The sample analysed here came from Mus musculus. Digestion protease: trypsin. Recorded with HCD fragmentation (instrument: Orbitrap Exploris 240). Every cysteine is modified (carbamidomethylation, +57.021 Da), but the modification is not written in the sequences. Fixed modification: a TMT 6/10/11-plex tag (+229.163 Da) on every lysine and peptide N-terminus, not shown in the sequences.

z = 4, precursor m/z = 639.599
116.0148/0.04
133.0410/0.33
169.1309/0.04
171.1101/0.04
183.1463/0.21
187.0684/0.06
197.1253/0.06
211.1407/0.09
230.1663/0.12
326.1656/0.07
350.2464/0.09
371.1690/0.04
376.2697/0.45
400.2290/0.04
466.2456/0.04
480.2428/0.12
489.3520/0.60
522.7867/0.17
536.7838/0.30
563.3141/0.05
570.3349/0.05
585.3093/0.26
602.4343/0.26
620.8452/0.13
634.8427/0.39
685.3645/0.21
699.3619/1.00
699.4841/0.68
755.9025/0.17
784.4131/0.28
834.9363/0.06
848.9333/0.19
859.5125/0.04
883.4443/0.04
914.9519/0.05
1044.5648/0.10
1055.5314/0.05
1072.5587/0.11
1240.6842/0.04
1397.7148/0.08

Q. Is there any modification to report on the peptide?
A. No, there is none to report.

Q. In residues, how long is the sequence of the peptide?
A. The peptide has 18 residues.

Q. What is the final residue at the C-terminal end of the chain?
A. Lysine (K)

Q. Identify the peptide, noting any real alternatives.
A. GNRLECLPVELGECPLLK
P(correct): 99%

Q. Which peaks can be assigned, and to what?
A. y1 = 376.2697, y2 = 489.3520, y3 = 602.4343, y4 = 699.4841, y4++ = 350.2464, y5 = 859.5125, b5++ = 400.2290, b6++ = 480.2428, b7 = 1072.5587, b7++ = 536.7838, b8++ = 585.3093, b9++ = 634.8427, b10 = 1397.7148, b10++ = 699.3619, b11++ = 755.9025, b12++ = 784.4131, b13++ = 848.9333, b7-NH3 = 1055.5314, a7 = 1044.5648, int PV-CO = 169.1309, int LG = 171.1101, int LP-CO = 183.1463, int GE = 187.0684, int PV = 197.1253, int LP = 211.1407, int PVE = 326.1656, int CLP = 371.1690, imm. C(cam) = 133.0410, whole tag = 230.1663